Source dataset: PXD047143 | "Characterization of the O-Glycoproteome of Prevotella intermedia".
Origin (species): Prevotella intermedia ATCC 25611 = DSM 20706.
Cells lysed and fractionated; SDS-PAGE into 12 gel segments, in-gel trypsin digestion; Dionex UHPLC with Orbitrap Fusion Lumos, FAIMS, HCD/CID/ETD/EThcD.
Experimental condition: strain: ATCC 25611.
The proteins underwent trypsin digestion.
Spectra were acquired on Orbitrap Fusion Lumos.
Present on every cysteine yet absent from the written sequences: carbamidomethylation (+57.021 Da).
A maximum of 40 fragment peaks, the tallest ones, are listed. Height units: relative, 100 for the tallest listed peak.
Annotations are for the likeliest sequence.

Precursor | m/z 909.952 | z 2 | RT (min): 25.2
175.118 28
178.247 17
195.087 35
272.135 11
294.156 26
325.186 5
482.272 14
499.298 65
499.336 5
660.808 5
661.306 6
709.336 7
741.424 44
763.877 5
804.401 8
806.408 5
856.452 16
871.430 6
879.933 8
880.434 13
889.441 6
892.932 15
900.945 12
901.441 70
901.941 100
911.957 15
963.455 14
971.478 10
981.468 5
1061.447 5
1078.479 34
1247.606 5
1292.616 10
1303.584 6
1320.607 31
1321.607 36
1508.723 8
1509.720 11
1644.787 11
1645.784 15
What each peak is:
- 175.118: y1
- 195.087: b2
- 272.135: y2-NH3
- 294.156: b3
- 325.186: internal-PIN
- 482.272: y4-NH3
- 499.298: y4
- 660.808: b11 2+
- 661.306: b11 2+ M+1
- 709.336: b12 2+
- 741.424: y6
- 804.401: y13-NH3 2+
- 856.452: y7
- 900.945: parent-H2O 2+
- 901.441: parent-NH3 2+
- 901.941: parent-NH3 2+ M+1
- 963.455: b8
- 971.478: y8
- 1061.447: b9-NH3
- 1078.479: b9
- 1247.606: y10-NH3
- 1292.616: a11
- 1303.584: b11-NH3
- 1320.607: b11
- 1321.607: b11 M+1
- 1508.723: y12-NH3
- 1509.720: y12-NH3 M+1
- 1644.787: b14
- 1645.784: b14 M+1
Possible peptides: {"GHVFNHRDDLEPINR": 0.99}
Matched intensity: 87% | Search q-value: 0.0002 | Observed mass: 1817.889 Da